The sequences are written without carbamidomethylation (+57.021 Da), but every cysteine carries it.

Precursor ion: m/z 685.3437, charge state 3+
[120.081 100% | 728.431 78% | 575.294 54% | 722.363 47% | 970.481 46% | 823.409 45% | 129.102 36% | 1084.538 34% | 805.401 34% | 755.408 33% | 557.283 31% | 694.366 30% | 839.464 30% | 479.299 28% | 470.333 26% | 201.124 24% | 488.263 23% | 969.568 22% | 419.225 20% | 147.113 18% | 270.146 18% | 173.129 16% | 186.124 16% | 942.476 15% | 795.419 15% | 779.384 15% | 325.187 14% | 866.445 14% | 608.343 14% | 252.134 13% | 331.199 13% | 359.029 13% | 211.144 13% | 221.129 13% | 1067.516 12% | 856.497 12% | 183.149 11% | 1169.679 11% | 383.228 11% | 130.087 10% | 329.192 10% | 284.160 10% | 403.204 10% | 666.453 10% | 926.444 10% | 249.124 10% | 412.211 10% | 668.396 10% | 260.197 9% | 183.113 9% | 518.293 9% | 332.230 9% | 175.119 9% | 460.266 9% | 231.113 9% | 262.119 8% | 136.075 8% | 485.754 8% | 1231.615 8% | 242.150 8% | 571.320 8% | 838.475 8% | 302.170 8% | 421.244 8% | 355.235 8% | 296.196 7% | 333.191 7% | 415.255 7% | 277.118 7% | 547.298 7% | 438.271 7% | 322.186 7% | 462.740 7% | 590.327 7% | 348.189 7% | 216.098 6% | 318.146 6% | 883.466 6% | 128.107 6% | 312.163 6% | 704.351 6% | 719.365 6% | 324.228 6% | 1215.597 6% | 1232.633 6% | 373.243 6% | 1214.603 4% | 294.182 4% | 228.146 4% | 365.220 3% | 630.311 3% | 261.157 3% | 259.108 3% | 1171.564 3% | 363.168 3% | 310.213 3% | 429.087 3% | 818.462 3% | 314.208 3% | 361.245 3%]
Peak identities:
- y1, 147.113
- y3, 332.230
- y4, 479.299
- y5, 608.343
- y6, 755.408
- y7, 883.466
- y8++, 485.754
- y10, 1231.615
- b2, 228.146
- b4, 488.263
- b5, 575.294
- b6, 722.363
- b7, 823.409
- b7++, 412.211
- b8, 970.481
- b10, 1171.564
- y1-H2O, 129.102
- y1-NH3, 130.087
- y5-H2O, 590.327
- y7-NH3, 866.445
- y9-NH3, 1067.516
- b5-H2O, 557.283
- b6-H2O, 704.351
- b7-H2O, 805.401
- b7-H2O++, 403.204
- a4, 460.266
- a5, 547.298
- a6, 694.366
- a7, 795.419
- internal GK, 186.124
- internal SQ, 216.098
- internal FT-CO, 221.129
- internal FT-H2O, 231.113
- internal FT, 249.124
- internal FE-H2O, 259.108
- internal FN, 262.119
- internal FE, 277.118
- internal FGK, 333.191
- internal TFN, 363.168
- Imm-F, 120.081
- Imm-Y, 136.075
ID: RAPYSFTFNSQFEFGKK (99%)
Bond coverage: 13 of 16
Order not shown by the fragments: R1-A2, P3-Y4, G15-K16

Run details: Organism of origin: Homo sapiens. Fragmentation mode: HCD.